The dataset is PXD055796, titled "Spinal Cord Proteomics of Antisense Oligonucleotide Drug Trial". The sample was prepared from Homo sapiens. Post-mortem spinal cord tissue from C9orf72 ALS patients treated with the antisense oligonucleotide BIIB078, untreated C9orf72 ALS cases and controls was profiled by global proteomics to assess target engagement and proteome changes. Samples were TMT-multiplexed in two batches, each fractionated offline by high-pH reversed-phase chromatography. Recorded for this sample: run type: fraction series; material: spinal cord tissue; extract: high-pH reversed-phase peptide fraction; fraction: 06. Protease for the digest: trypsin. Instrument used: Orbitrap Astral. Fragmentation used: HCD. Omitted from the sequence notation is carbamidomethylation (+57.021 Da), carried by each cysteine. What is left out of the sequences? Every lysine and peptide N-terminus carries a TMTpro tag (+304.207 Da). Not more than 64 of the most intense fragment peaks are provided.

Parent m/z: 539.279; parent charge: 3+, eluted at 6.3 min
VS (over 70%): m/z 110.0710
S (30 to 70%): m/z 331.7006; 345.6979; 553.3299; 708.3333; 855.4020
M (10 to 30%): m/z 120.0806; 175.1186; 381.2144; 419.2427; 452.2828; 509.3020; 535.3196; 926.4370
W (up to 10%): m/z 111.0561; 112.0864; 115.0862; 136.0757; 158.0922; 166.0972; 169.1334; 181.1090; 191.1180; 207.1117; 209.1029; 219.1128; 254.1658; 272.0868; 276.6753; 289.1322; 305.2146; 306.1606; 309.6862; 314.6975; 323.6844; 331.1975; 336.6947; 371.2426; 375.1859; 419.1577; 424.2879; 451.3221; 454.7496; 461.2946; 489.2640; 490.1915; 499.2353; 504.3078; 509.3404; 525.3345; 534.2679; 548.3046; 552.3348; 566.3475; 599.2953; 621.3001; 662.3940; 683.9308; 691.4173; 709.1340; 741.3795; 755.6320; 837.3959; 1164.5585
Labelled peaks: y1 +R (175.1186); y2 +M (306.1606); y3 +L (419.2427); y4 +D (534.2679); y5 +S (621.3001); y6 +S (708.3333); y7 +F (855.4020); y8 +A (926.4370); b1 +F (452.2828); b2 +T (553.3299); b3^2+ +H (345.6979); b4^2+ +A (381.2144); b5^2+ +F (454.7496); b8^2+ +SSD (599.2953); y1-NH3 (158.0922); y2-NH3 (289.1322); y7-H2O (837.3959); b2-H2O (535.3196); b3-H2O^2+ (336.6947); b6-H2O^2+ (489.2640); a1 (424.2879); a2 (525.3345); a3 (662.3940); internal-HA-CO (181.1090); internal-AF-CO (191.1180); internal-HA (209.1029); internal-AF (219.1128); imm. H (110.0710); imm. R-NH3 (112.0864); imm. F (120.0806); intact tag (305.2146)
Plausible peptides:
1. FTHAFSSDLMR (near certain)
Molecular formula: C66[13C]7H111N17[15N]2O20S
Explained intensity: 77%
Backbone bonds with an ion: 10 of 10
Taxon: Homo sapiens
Measured neutral mass: 1614.815 Da